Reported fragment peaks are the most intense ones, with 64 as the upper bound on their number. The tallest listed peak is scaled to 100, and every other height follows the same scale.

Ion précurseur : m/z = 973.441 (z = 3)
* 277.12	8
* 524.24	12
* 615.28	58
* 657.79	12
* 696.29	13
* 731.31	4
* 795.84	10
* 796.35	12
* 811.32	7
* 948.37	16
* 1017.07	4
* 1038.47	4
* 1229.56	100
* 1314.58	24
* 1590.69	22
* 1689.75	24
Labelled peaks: 524.24 = y4 | 696.29 = y6 +GD | 811.32 = y7 +N[+0.9840] | 948.37 = y8 +H | 1229.56 = y11 +PLA | 615.28 = y11++ | 1038.47 = b9 | 1314.58 = b11 +FE | 657.79 = b11++ | 731.31 = b12++ +F | 1590.69 = b13 +E | 795.84 = b13++ | 1689.75 = b14 +V | 277.12 = int(FE) | 796.35 = b13++ M+1
Call: ARPYSGYENFEFEVPLAHN[+0.9840]GDAYDR (good)
Modifications: deamidation on N19
Molecular formula: C131H180N34O43
Calculated mass: 2917.2944 Da
Share of listed intensity explained: 99%
Cleavages seen: 9 of 24
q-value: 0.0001
From protein: NADH-quinone oxidoreductase subunit C/D (nuoC, Q88FH5)

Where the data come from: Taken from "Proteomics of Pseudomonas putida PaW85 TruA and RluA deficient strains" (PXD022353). The sample originates from Pseudomonas putida KT2440. Proteins were subjected to digestion with trypsin. The mass spectrometer was LTQ Orbitrap XL.